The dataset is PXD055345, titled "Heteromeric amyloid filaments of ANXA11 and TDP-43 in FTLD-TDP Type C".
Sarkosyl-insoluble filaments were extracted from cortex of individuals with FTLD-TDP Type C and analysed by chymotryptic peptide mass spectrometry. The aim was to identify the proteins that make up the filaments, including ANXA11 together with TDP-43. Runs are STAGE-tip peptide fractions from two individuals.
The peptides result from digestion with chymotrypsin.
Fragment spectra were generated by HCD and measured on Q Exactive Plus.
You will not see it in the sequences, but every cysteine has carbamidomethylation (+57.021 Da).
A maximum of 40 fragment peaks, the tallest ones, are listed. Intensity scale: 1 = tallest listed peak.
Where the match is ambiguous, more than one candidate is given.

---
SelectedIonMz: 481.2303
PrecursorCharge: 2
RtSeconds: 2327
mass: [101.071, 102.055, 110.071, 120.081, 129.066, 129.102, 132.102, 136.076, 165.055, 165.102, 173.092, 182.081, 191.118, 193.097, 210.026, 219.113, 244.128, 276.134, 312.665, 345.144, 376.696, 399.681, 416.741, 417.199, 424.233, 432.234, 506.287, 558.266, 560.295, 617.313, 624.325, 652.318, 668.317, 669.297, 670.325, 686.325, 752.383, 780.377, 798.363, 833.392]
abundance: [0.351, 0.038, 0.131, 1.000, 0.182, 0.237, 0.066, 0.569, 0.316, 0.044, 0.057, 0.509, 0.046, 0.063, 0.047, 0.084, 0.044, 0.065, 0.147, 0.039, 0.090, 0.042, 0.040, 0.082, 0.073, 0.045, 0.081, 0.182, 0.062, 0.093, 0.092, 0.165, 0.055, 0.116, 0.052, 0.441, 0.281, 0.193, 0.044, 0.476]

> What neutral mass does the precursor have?
960.446 Da, where the mass equals 2 times (m/z − 1.00728).

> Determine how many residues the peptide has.
Number of residues: 8.

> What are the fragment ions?
y1 (182.081); y2 (345.144); y4 (558.266); y5 (686.325); y6 (833.392); y6²⁺ (417.199); b2 (129.066); b3 (276.134); b5 (560.295); b6 (617.313); b7 (780.377); y5-NH3 (669.297); a2 (101.071); a7 (752.383); int(AF-CO) (191.118); int(AF) (219.113); int(FQR) (432.234); imm(F) (120.081); imm(Y) (136.076)

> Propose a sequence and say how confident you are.
GAFQRGYY - almost certain

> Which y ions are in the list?
y1, y2, y4, y5 and y6.